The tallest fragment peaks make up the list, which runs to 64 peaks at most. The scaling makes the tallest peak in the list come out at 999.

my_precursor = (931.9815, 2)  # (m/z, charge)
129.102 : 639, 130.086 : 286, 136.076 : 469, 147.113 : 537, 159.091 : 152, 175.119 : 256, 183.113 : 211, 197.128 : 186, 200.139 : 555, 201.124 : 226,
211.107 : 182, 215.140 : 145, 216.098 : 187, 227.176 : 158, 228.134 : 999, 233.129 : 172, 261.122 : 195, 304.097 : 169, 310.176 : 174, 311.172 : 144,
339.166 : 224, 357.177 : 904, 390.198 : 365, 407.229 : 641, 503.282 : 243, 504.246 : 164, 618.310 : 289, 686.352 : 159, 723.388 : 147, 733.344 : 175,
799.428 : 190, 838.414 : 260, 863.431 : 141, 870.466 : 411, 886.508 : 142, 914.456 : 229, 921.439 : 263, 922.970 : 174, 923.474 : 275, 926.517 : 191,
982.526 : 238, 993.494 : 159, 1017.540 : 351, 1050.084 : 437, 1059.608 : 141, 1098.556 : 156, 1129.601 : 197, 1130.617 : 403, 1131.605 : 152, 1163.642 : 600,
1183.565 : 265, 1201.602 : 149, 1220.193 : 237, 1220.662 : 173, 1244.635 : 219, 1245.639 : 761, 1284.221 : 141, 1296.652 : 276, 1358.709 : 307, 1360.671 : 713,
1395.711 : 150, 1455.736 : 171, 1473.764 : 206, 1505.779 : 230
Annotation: {"y(1)+": 147.113, "y(3)+": 390.198, "y(4)+": 503.282, "y(5)+": 618.310, "y(6)+": 733.344, "y(8)+": 993.494, "b(6)+": 686.352, "b(7)+": 799.428, "b(8)+": 870.466, "b(9)+": 1017.540, "b(10)+": 1130.617, "b(11)+": 1245.639, "b(12)+": 1360.671, "b(13)+": 1473.764, "y(1)-H2O+": 129.102, "y(1)-NH3+": 130.086, "b(13)-H2O+": 1455.736, "parent-H2O++": 922.970, "parent-NH3++": 923.474, "INE-H2O internal": 339.166, "INE internal": 357.177}
Best candidate: TGREELLAFIDDINEK [0.99]
Chemical formula: C81H131N21O29
Monoisotopic mass: 1861.9422 Da
Error: +3.4 ppm
Share of listed intensity explained: 41%
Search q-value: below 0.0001
Precursor neutral mass: 1861.948 Da

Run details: Sample organism: Maribacter sp. MAR_2009_72. Sample details: strain: MAR_2009_72 (DSM 29384); material: cells; medium: HaHa_100V with 0.3 g/L casamino acids; treatment: galactose; dose: 2 g/L; time: harvest at OD600 0.25. The enzyme used for digestion was trypsin. The mass spectrometer used was Q Exactive HF, with HCD as the fragmentation method.